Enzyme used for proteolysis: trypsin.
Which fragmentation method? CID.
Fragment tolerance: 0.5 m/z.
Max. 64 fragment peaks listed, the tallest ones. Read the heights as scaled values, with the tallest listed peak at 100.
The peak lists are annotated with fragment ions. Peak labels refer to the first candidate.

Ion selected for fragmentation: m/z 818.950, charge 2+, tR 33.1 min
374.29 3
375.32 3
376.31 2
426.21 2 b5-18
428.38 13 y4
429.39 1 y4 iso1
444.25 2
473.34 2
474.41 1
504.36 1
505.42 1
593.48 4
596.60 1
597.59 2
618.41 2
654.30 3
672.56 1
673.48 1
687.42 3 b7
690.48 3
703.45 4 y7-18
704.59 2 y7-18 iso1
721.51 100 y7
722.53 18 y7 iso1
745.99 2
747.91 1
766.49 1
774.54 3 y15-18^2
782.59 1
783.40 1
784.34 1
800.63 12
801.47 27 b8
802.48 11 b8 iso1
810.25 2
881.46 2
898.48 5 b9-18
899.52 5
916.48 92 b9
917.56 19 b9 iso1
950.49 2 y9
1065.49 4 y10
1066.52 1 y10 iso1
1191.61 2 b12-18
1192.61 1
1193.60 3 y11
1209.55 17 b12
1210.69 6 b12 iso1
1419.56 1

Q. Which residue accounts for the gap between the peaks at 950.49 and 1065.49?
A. The step is 115.00; aspartate (D) has residue mass 115.03 and matches it.

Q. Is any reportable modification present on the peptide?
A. No reportable modification.

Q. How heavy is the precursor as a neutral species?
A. 1635.885 Da, obtained as 2 × (m/z − 1.00728).

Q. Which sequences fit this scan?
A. AATSLKDNDPPVPLAK, probability 0.99

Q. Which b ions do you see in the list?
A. b7, b8, b9 and b12.